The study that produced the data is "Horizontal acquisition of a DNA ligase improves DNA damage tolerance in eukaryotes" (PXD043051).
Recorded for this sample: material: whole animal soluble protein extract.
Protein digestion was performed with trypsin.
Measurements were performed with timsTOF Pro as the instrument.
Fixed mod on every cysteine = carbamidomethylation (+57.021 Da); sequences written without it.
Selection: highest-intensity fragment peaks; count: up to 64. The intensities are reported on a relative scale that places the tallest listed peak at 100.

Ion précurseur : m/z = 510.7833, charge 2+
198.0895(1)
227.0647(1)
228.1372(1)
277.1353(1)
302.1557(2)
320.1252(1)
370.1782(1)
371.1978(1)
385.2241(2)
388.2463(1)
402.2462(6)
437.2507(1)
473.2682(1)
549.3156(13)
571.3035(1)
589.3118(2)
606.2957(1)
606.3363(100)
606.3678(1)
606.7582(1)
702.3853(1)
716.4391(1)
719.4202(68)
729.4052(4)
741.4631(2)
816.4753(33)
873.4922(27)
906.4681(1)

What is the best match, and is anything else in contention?
FGPLGFNIR
Est. probability: 99%

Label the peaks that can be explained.
y5 at 606.34; y6 at 719.42; y7 at 816.48; y8 at 873.49; y4 at 549.32; y3 at 402.25; y5-NH3 at 589.31; y3-NH3 at 385.22; y8++ at 437.25

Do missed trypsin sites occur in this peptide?
Zero.

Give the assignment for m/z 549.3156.
At m/z 549.3156 the ion is y4, which denotes the last 4 residues (FNIR), charge 1+.

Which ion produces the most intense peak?
The signal at m/z 606.3363 corresponds to y5, namely the last 5 residues (GFNIR), charge 1+.